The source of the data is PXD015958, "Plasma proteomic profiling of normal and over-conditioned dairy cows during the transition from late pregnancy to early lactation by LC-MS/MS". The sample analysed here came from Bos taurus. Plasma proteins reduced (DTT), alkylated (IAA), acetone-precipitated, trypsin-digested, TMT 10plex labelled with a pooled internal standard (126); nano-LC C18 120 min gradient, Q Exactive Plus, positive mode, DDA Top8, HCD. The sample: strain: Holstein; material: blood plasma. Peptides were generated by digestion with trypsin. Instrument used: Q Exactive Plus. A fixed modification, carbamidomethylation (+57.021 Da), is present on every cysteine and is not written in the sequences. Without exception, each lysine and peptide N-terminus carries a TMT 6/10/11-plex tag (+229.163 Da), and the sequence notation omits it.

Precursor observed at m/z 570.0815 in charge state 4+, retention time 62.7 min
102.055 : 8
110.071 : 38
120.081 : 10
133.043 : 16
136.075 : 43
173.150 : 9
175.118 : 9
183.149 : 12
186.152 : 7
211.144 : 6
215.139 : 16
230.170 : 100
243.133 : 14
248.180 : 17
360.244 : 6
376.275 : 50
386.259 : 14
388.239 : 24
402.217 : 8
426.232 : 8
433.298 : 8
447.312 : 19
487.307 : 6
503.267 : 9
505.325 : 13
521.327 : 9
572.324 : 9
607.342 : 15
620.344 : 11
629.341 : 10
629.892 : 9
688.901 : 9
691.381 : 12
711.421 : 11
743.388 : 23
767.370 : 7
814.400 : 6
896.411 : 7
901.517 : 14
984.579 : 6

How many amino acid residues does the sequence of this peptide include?
Its length is 15 residues.

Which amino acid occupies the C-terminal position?
Lysine, written K.

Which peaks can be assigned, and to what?
376.275 [y1 +K], 620.344 [y3 +DE], 691.381 [y4 +A], 901.517 [y6 +PL], 629.892 [y7++ +K], 711.421 [y8++ +Y], 388.239 [b2 +GT], 572.324 [b4 +PS], 629.341 [b5 +G], 743.388 [b6 +N], 688.901 [b9++ +LYK], 487.307 [y2-H2O], 360.244 [a2], 102.055 [imm E], 136.075 [imm Y], 230.170 [intact tag]

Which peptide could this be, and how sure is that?
GTPSGNLYKPLADEK, probability 99%

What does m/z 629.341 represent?
The peak at m/z 629.341 comes from b5, that is, the first 5 residues (GTPSG), charge 1+.

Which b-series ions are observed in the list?
b2, b4, b5, b6 and b9.